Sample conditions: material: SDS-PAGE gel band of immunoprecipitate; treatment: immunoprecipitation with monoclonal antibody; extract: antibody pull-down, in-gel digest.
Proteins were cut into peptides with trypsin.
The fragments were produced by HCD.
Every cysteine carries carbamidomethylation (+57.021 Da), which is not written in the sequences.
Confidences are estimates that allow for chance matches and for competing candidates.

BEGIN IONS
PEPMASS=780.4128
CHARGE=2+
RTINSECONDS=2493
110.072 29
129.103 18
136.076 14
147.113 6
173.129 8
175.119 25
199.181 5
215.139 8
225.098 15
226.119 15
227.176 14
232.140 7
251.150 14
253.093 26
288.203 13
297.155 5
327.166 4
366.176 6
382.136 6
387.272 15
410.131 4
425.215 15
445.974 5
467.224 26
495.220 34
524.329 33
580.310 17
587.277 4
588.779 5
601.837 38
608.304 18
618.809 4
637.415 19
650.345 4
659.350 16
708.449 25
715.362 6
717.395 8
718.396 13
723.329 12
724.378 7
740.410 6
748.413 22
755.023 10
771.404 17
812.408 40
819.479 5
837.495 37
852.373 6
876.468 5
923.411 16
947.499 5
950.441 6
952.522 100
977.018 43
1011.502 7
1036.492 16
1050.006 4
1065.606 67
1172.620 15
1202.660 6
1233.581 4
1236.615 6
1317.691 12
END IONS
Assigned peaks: 952.522 is y8, 1065.606 is y9, 601.837 is y10 2+, 837.495 is y7, 495.220 is b4, 524.329 is y4, 110.072 is Imm-H, 253.093 is internal-DH, 467.224 is a4, 175.119 is y1, 708.449 is y6, 637.415 is y5, 608.304 is b5, 771.404 is precursor-H2O 2+, 580.310 is a5, 659.350 is y11 2+, 1036.492 is b9, 923.411 is b8, 225.098 is internal-DH-CO, 387.272 is y3, 251.150 is internal-HL, 288.203 is y2, 1317.691 is y11, 723.329 is b6, 215.139 is a2, 366.176 is internal-DHL, 382.136 is internal-EDH, 1202.660 is y10, 715.362 is y12-NH3 2+, 852.373 is b7, 819.479 is y7-H2O, 587.277 is b10 2+, 650.345 is y11-H2O 2+
Likeliest peptide: IEDHLDEAIHVLR
ID confidence: near certain
Monoisotopic mass: 1558.8104 Da
Share of listed intensity explained: 68%
Backbone bonds with an ion: 11 of 12
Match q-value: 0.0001
Protein: Transcription factor E2-alpha (TCF3, P15923)
Order not shown by the fragments: I1-E2